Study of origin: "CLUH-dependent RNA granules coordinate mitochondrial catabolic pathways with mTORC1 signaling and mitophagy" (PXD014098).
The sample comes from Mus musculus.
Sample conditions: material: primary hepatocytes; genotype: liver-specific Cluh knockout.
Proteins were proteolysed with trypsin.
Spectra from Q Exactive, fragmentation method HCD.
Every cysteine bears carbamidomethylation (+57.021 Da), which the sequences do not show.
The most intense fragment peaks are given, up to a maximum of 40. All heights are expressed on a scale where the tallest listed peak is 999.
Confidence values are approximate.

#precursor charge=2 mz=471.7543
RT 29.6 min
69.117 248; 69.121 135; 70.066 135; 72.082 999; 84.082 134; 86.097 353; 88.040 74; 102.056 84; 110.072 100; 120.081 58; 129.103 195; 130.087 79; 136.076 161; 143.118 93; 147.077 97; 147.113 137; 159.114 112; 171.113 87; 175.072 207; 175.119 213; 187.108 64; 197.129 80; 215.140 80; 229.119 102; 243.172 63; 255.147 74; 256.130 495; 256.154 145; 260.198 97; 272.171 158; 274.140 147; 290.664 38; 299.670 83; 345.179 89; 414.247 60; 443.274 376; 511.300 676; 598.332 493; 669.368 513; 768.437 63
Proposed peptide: SSVASPAAPR, probability 0.99
Backbone bonds with an ion: 7 of 9
From protein: Small ribosomal subunit protein mS35 (Mrps35, Q8BJZ4)
Location: 23-32
Species: Mus musculus
Stretches of unproven order: none
Peak assignments:
immonium P	70.066
immonium V	72.082
int VA-CO	143.118
a(2)	147.077
int SV-CO	159.114
int VA	171.113
b(2)	175.072
y(1)	175.119
int SV	187.108
y(2)-NH3	255.147
b(3)-H2O	256.130
y(5) 2+	256.154
y(2)	272.171
b(3)	274.140
y(6)-H2O 2+	290.664
y(6) 2+	299.670
b(4)	345.179
y(4)	414.247
y(5)	511.300
y(6)	598.332
y(7)	669.368
y(8)	768.437